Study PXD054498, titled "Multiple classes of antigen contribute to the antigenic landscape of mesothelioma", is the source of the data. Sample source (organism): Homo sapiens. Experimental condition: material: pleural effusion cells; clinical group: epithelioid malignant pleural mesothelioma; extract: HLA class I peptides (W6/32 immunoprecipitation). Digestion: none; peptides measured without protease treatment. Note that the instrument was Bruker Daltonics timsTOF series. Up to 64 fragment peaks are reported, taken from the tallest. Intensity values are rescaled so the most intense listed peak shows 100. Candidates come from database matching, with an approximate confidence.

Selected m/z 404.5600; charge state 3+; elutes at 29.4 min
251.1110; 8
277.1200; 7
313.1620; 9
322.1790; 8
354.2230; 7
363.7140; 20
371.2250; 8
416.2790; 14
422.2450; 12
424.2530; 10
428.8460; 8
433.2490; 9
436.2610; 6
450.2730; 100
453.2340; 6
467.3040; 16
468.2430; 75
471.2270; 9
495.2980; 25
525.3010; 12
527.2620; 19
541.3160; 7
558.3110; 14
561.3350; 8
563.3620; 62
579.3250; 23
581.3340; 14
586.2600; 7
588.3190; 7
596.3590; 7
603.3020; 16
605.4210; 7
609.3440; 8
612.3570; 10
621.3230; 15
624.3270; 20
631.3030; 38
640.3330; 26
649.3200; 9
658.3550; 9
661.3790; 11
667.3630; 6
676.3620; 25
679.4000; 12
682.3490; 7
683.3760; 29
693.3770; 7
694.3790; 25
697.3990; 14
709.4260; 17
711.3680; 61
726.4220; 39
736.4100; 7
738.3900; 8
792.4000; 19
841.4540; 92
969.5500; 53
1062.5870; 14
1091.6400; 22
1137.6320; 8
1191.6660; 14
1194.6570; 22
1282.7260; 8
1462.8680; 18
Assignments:
322.1790,y2
450.2730,y3
563.3620,y4
726.4220,y5
363.7140,y5++
841.4540,y6
969.5500,y7
371.2250,b3
649.3200,b5
433.2490,y3-NH3
709.4260,y5-NH3
468.2430,b4-H2O
631.3030,b5-H2O
621.3230,a5
Putative peptide: ELKDYLKRF
How sure: secure
Modifications: none; Molecular formula: C57H90N14O15; Calculated monoisotopic mass: 1210.6710 Da; Matched intensity: 44%; Backbone bonds with an ion: 6 of 8; Measured neutral mass: 1210.658 Da